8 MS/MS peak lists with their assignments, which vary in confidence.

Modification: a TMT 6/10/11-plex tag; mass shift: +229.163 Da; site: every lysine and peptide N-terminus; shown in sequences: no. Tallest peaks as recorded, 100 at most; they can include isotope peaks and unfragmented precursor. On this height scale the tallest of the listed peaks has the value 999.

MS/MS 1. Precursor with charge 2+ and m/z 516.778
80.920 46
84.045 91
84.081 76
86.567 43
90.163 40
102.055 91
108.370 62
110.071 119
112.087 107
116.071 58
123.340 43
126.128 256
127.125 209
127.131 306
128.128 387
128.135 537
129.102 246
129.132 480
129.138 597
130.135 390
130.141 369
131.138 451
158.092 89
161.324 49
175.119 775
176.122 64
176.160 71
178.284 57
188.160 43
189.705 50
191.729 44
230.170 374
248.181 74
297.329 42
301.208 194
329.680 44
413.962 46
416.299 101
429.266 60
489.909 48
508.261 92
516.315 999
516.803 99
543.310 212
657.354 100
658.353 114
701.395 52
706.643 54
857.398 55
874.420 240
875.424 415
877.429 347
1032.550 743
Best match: AQNNAER as its M+1 isotope (near certain)
Calculated mass: 1030.5359 Da
Order not fixed by the main ion series: A5-E6
Marked peaks: Imm-E-H2O 84.045 | Imm-E 102.055 | Imm-R-NH3 112.087 | tag reporter 126.128 | tag reporter 127.125 | tag reporter 127.131 | tag reporter 128.128 | tag reporter 128.135 | tag reporter 129.132 | tag reporter 129.138 | tag reporter 130.135 | tag reporter 130.141 | tag reporter 131.138 | y1-NH3 158.092 | y1 175.119 | y1 M+1 176.122 | cleaved tag 230.170 | b1 301.208 | b2 429.266 | b3 543.310 | b4 657.354 | b4 M+1 658.353

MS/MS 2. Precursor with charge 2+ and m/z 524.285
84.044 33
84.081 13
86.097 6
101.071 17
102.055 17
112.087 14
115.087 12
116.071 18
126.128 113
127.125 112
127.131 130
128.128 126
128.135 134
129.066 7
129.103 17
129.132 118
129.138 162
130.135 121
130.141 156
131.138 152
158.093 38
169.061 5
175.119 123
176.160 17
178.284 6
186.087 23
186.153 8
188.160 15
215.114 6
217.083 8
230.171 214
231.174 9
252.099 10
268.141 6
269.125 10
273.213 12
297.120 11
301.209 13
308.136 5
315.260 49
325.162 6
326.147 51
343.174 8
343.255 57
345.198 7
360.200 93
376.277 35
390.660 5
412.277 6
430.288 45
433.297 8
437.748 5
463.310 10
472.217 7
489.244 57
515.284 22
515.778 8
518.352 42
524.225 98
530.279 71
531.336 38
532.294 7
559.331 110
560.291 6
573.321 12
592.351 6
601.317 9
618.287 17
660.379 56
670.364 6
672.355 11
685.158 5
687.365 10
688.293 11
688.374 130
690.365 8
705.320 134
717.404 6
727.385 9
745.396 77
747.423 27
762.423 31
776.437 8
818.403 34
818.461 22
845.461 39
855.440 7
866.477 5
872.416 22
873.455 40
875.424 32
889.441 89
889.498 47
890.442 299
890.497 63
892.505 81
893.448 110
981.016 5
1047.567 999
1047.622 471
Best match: ISQ[Deamidated]EGQR (near certain)
Calculated mass: 1046.5559 Da
Order not fixed by the main ion series: none
Marked peaks: Imm-E-H2O 84.044 | Imm-L/I 86.097 | Imm-Q 101.071 | Imm-E 102.055 | Imm-R-NH3 112.087 | tag reporter 126.128 | tag reporter 127.125 | tag reporter 127.131 | tag reporter 128.128 | tag reporter 128.135 | tag reporter 129.132 | tag reporter 129.138 | tag reporter 130.135 | tag reporter 130.141 | tag reporter 131.138 | y1-NH3 158.093 | y1 175.119 | cleaved tag 230.171 | cleaved tag M+1 231.174 | a1 315.260 | y3-NH3 343.174 | b1 343.255 | y3 360.200 | b2-H2O 412.277 | b2 430.288 | y4-NH3 472.217 | y4 489.244 | p-H2O++ 515.284 | p-NH3++ 515.778 | a3 531.336 | b3 559.331 | y5 618.287 | a4 660.379 | b4-H2O 670.364 | y6-NH3 688.293 | b4 688.374 | y6 705.320 | a5 717.404 | b5-H2O 727.385 | b5 745.396 | a6 845.461 | b6-H2O 855.440 | b6 873.455 | p 1047.567

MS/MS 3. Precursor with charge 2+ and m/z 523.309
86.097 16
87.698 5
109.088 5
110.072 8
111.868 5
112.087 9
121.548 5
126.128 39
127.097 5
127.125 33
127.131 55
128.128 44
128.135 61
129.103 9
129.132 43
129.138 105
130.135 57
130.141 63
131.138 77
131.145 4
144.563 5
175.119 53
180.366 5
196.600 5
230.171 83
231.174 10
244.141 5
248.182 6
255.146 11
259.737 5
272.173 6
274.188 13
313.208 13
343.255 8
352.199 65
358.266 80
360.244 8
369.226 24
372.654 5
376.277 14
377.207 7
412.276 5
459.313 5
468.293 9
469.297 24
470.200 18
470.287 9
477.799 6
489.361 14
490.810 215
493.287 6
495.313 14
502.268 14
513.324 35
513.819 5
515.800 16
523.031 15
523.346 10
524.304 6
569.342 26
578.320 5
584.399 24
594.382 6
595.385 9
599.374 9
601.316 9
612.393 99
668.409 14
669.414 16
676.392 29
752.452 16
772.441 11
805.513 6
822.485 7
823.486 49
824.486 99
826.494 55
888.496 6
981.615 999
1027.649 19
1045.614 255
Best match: M[Oxidation]VTVPPR as its M+1 isotope (very likely)
Calculated mass: 1043.6000 Da
Order not fixed by the main ion series: none
Marked peaks: Imm-R-NH3 112.087 | tag reporter 126.128 | tag reporter 127.125 | tag reporter 127.131 | tag reporter 128.128 | tag reporter 128.135 | tag reporter 129.132 | tag reporter 129.138 | tag reporter 130.135 | tag reporter 130.141 | tag reporter 131.138 | tag reporter 131.145 | y1 175.119 | cleaved tag 230.171 | cleaved tag M+1 231.174 | y2-NH3 255.146 | y2 272.173 | y3-NH3 352.199 | y3 369.226 | b1 377.207 | b2-CH4SO 412.276 | y4 468.293 | p-CH4SO++ 490.810 | b3-CH4SO 513.324 | y5 569.342 | b4-CH4SO 612.393 | y6 668.409 | y6 M+1 669.414 | b4 676.392

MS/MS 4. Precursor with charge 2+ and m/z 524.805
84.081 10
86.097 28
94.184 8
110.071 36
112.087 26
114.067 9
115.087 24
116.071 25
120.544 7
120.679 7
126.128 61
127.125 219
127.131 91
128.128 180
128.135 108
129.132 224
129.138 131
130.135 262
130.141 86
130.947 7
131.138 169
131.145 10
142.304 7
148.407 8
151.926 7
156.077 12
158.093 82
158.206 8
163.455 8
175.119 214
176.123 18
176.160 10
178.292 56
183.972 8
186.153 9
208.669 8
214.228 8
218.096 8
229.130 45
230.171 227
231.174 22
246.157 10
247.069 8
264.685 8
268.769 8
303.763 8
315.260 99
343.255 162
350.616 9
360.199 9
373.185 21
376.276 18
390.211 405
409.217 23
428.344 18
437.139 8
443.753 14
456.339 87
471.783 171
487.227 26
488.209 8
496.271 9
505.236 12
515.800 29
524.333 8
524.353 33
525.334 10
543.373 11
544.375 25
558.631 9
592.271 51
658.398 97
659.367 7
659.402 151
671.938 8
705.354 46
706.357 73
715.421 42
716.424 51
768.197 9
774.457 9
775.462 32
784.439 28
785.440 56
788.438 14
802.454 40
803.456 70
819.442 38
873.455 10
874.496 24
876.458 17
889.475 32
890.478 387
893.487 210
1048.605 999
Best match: LISDGSAR as its M+1 isotope (near certain)
Calculated mass: 1046.5923 Da
Order not fixed by the main ion series: none
Marked peaks: Imm-L/I 86.097 | Imm-R-NH3 112.087 | tag reporter 126.128 | tag reporter 127.125 | tag reporter 127.131 | tag reporter 128.128 | tag reporter 128.135 | tag reporter 129.132 | tag reporter 129.138 | tag reporter 130.135 | tag reporter 130.141 | tag reporter 131.138 | tag reporter 131.145 | y1-NH3 158.093 | y1 175.119 | y1 M+1 176.123 | y2-NH3 229.130 | cleaved tag 230.171 | cleaved tag M+1 231.174 | y2 246.157 | a1 315.260 | b1 343.255 | y4-NH3 373.185 | y4 390.211 | a2 428.344 | b2 456.339 | y5-H2O 487.227 | y5-NH3 488.209 | y5 505.236 | b3 543.373 | b3 M+1 544.375 | y6 592.271 | b4 658.398 | b4 M+1 659.402 | y7 705.354 | y7 M+1 706.357 | b5 715.421 | b5 M+1 716.424 | a6 774.457 | a6 M+1 775.462 | b6-H2O 784.439 | b6-H2O M+1 785.440 | b6 802.454 | b6 M+1 803.456

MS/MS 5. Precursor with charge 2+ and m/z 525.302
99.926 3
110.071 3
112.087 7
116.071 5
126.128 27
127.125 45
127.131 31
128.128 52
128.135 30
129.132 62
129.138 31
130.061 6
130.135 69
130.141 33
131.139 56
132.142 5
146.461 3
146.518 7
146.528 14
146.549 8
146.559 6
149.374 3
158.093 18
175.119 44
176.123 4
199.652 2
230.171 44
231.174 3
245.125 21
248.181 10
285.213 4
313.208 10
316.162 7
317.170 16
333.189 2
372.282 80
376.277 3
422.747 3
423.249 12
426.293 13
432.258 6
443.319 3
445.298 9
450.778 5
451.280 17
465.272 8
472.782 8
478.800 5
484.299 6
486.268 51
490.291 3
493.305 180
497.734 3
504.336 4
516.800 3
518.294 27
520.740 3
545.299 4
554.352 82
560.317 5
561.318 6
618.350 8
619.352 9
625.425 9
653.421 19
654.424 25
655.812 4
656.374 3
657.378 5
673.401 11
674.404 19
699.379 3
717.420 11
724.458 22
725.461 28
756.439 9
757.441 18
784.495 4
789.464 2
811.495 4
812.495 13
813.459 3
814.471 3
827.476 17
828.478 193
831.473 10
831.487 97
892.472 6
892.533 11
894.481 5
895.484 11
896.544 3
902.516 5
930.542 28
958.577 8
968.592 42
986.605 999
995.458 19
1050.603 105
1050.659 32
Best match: M[Oxidation]IQVASR (long shot); or M[Oxidation]LQVASR (long shot)
Marked peaks (top candidate): Imm-R-NH3 112.087 | tag reporter 126.128 | tag reporter 127.125 | tag reporter 127.131 | tag reporter 128.128 | tag reporter 128.135 | tag reporter 129.132 | tag reporter 129.138 | tag reporter 130.135 | tag reporter 130.141 | tag reporter 131.139 | tag reporter M+1 132.142 | y1-NH3 158.093 | y1 175.119 | y1 M+1 176.123 | cleaved tag 230.171 | cleaved tag M+1 231.174 | y2-NH3 245.125 | y3-NH3 316.162 | y3 333.189 | b2-CH4SO 426.293 | y4 432.258 | b2 490.291 | p-CH4SO++ 493.305 | b3-CH4SO 554.352 | y5 560.317 | b3 618.350 | b4-CH4SO 653.421 | y6-NH3 656.374 | y6 673.401 | b4 717.420 | b5-CH4SO 724.458

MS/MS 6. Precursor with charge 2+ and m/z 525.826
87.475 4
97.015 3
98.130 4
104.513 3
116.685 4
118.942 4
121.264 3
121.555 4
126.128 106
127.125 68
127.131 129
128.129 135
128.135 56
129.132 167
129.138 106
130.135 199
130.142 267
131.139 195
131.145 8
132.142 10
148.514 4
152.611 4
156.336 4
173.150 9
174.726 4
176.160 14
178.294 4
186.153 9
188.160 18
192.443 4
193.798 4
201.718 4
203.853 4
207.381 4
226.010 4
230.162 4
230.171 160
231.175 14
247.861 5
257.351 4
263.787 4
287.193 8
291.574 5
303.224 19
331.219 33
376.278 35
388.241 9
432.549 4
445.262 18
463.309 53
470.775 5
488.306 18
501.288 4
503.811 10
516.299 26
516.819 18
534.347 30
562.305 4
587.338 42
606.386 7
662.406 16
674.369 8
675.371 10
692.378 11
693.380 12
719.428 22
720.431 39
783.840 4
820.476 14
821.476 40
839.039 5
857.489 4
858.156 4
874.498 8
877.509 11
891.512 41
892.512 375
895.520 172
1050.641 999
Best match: TGGAASK as its M+1 isotope (very likely)
Calculated mass: 1048.6283 Da
Order not fixed by the main ion series: none
Marked peaks: tag reporter 126.128 | tag reporter 127.125 | tag reporter 127.131 | tag reporter 128.129 | tag reporter 128.135 | tag reporter 129.132 | tag reporter 129.138 | tag reporter 130.135 | tag reporter 130.142 | tag reporter 131.139 | tag reporter 131.145 | tag reporter M+1 132.142 | cleaved tag 230.171 | cleaved tag M+1 231.175 | a1 303.224 | b1 331.219 | y1 376.278 | b2 388.241 | b3 445.262 | y2 463.309 | a4 488.306 | b4 516.299 | y3 534.347 | b5 587.338 | y5 662.406 | b6 674.369 | b6 M+1 675.371 | y6 719.428 | y6 M+1 720.431

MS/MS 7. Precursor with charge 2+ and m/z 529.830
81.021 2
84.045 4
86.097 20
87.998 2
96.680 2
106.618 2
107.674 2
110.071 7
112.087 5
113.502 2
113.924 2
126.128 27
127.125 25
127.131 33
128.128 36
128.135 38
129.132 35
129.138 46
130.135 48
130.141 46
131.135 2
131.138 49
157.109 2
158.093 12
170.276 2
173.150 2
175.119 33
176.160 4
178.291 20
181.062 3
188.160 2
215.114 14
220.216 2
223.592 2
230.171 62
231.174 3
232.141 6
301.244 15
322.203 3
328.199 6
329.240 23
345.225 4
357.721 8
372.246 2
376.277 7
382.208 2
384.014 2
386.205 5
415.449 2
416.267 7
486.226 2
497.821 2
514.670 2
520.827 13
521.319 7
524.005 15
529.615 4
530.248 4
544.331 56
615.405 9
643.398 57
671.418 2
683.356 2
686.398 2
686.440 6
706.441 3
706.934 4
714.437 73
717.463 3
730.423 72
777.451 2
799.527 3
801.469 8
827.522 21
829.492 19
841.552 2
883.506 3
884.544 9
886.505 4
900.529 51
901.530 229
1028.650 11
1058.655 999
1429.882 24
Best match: VSQVAIGR (near certain)
Calculated mass: 1057.6447 Da
Order not fixed by the main ion series: S2-Q3
Marked peaks: Imm-Q-NH3 84.045 | Imm-L/I 86.097 | Imm-R-NH3 112.087 | tag reporter 126.128 | tag reporter 127.125 | tag reporter 127.131 | tag reporter 128.128 | tag reporter 128.135 | tag reporter 129.132 | tag reporter 129.138 | tag reporter 130.135 | tag reporter 130.141 | tag reporter 131.135 | tag reporter 131.138 | y1-H2O 157.109 | y1-NH3 158.093 | y1 175.119 | y2-NH3 215.114 | cleaved tag 230.171 | cleaved tag M+1 231.174 | y2 232.141 | a1 301.244 | y3-NH3 328.199 | b1 329.240 | y3 345.225 | int SQVA 386.205 | p-H2O++ 520.827 | p-NH3++ 521.319 | b3 544.331 | a4 615.405 | b4 643.398 | a5 686.440 | b5 714.437 | y7 730.423 | a6 799.527 | b6 827.522 | b7 884.544 | p 1058.655

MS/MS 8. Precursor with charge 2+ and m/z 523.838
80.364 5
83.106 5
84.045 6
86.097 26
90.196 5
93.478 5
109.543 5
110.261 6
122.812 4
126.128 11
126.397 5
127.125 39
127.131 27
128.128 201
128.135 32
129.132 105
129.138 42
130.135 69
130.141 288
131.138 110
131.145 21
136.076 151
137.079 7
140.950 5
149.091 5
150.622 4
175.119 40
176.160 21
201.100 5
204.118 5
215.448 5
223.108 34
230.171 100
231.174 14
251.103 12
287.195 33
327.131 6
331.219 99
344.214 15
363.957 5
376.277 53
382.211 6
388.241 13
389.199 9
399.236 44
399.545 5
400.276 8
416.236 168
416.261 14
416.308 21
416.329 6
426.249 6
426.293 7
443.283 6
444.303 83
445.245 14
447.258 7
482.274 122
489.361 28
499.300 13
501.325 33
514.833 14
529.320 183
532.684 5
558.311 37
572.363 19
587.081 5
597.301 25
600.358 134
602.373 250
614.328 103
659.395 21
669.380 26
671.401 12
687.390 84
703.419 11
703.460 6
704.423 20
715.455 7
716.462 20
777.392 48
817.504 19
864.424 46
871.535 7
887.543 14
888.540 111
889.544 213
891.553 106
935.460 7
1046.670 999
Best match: LSTAIRR as its M+1 isotope (toss-up)
Marked peaks: Imm-L/I 86.097 | tag reporter 126.128 | tag reporter 127.125 | tag reporter 127.131 | tag reporter 128.128 | tag reporter 128.135 | tag reporter 129.132 | tag reporter 129.138 | tag reporter 130.135 | tag reporter 130.141 | tag reporter 131.138 | tag reporter 131.145 | y1 175.119 | cleaved tag 230.171 | cleaved tag M+1 231.174 | y2 331.219 | y3-H2O 426.293 | y3 444.303 | b4 602.373 | y6 703.419 | y6 M+1 704.423 | b5 715.455 | b5 M+1 716.462

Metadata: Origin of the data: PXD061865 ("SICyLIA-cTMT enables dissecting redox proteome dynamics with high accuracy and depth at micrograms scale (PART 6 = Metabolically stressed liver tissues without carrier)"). Sample species: Mus musculus. The sample was digested using trypsin. Instrument: Orbitrap Fusion Lumos. Fragments with a clear isotope pattern were recalculated as singly charged ions.